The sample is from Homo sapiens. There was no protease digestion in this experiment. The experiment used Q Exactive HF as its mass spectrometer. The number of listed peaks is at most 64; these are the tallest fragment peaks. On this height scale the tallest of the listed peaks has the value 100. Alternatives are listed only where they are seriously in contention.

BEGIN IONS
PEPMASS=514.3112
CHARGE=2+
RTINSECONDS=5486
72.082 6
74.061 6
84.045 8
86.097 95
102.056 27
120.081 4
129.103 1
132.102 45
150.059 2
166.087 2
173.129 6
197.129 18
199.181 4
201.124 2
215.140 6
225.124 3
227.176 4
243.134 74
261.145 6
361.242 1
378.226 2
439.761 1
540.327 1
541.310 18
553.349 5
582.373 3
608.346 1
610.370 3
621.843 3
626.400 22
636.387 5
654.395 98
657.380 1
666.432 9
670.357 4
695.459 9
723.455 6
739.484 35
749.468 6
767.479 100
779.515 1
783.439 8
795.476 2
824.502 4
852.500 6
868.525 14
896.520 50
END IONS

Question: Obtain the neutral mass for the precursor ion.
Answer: 1026.608 Da; that is (m/z − 1.00728) times 2.

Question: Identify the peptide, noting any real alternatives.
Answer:
* TPRSVLLEL: 0.95

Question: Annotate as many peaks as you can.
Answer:
| m/z | ion |
|---|---|
| 72.082 | immonium V |
| 74.061 | a1 |
| 84.045 | immonium E-H2O |
| 86.097 | immonium L/I |
| 102.056 | immonium E |
| 132.102 | y1 |
| 199.181 | internal LL-CO |
| 227.176 | internal LL |
| 243.134 | y2-H2O |
| 261.145 | y2 |
| 439.761 | b8-H2O²⁺ |
| 541.310 | b5 |
| 553.349 | internal PRSVL |
| 626.400 | a6 |
| 636.387 | b6-H2O |
| 654.395 | b6 |
| 666.432 | internal PRSVLL |
| 739.484 | a7 |
| 749.468 | b7-H2O |
| 767.479 | b7 |
| 868.525 | a8 |
| 896.520 | b8 |

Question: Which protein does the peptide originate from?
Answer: Pleckstrin homology domain-containing family S member 1 (PLEKHS1, Q5SXH7), residues 211 to 219.

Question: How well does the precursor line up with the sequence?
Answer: Theoretical m/z = 514.3109, thus error = +0.5 ppm.